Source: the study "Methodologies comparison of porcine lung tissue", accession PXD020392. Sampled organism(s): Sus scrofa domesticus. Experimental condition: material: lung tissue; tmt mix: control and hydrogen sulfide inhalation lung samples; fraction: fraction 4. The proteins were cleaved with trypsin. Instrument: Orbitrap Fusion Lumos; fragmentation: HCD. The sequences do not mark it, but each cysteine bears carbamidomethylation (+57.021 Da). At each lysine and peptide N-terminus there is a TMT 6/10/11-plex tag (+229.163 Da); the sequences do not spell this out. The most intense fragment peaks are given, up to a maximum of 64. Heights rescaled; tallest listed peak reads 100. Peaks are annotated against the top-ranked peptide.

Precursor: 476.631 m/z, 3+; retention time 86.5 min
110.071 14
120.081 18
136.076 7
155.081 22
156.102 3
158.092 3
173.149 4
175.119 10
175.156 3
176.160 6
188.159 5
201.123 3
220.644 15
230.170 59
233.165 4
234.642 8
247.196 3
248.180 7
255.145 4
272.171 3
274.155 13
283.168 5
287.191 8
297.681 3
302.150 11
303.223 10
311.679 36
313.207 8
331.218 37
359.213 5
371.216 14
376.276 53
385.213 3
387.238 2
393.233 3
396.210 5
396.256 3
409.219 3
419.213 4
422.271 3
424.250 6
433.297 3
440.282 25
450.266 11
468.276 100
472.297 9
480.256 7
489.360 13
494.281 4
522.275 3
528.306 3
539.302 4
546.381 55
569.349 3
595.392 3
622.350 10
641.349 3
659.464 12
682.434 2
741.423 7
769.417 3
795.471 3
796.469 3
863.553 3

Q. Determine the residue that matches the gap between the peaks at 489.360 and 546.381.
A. Observed difference: 57.021. Matching residue: glycine (G). Residue mass: 57.021.

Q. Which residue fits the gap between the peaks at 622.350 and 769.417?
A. The gap amounts to 147.067; the matching residue is phenylalanine (F) at residue mass 147.068.

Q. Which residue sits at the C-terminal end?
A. Lysine, i.e. K.

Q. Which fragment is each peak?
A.
y1 +K: 376.276
y2 +I: 489.360
y3 +G: 546.381
y4 +I: 659.464
y6 +GF: 863.553
b1 +T: 331.218
b2 +H: 468.276
b2²⁺: 234.642
b3²⁺ +P: 283.168
b4 +G: 622.350
b4²⁺: 311.679
b5 +F: 769.417
b5²⁺: 385.213
y7-NH3²⁺: 472.297
b2-H2O: 450.266
a1: 303.223
a2: 440.282
a5: 741.423
int. PG: 155.081
int. PGF: 302.150
Imm-H: 110.071
Imm-F: 120.081
intact tag: 230.170

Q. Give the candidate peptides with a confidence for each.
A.
1. THPGFIGIK - 0.99

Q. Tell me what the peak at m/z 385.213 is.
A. The identity of the m/z 385.213 peak is b5²⁺: the first 5 residues (THPGF), charge 2+.

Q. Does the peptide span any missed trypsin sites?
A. No site was missed.

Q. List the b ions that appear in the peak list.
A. b1, b2, b3, b4 and b5.

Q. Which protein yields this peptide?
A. Adenosine deaminase 2 (ADA2, P58780), residues 276 to 284 (shared; other genes: 17).